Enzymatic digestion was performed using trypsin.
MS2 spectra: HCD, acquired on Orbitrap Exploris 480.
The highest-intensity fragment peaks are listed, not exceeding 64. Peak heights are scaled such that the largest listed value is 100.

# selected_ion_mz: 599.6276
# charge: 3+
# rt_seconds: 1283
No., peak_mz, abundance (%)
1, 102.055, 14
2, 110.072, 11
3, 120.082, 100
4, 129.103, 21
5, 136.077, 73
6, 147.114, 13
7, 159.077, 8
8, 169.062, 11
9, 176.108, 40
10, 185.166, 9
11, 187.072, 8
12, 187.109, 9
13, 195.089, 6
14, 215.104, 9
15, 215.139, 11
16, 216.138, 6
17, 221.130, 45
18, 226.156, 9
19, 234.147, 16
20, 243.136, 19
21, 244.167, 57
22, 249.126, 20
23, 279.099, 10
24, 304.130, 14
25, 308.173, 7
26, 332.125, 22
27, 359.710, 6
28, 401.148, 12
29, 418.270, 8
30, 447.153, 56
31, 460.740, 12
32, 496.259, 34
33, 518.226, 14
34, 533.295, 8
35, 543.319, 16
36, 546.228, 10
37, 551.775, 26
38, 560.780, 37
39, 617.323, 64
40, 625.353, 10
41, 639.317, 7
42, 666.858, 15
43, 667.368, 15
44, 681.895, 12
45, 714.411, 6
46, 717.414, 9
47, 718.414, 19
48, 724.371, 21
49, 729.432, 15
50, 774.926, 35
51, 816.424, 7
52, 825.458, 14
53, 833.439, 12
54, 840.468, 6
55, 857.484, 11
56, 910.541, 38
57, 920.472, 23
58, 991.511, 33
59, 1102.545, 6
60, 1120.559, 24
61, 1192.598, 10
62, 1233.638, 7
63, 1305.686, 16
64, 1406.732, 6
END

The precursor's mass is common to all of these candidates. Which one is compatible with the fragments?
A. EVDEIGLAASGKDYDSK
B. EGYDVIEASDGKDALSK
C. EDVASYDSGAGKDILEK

Final answer: B, EGYDVIEASDGKDALSK. Match counts for b and y ions: 2 for A, 18 for B and 1 for C.

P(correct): 0.99
Peak identities: 147.114 y1 | 234.147 y2 | 418.270 y4 | 533.295 y5 | 718.414 y7 | 359.710 y7++ | 833.439 y8 | 920.472 y9 | 460.740 y9++ | 991.511 y10 | 496.259 y10++ | 1120.559 y11 | 560.780 y11++ | 1233.638 y12 | 617.323 y12++ | 666.858 y13++ | 724.371 y14++ | 187.072 b2 | 129.103 y1-H2O | 216.138 y2-H2O | 1102.545 y11-H2O | 551.775 y11-H2O++ | 169.062 b2-H2O | 332.125 b3-H2O | 447.153 b4-H2O | 546.228 b5-H2O | 102.055 a1 | 159.077 a2 | 187.109 DV-CO internal | 215.104 DV internal | 215.139 IE-CO internal | 243.136 IE internal | 279.099 YD internal | 136.077 imm Y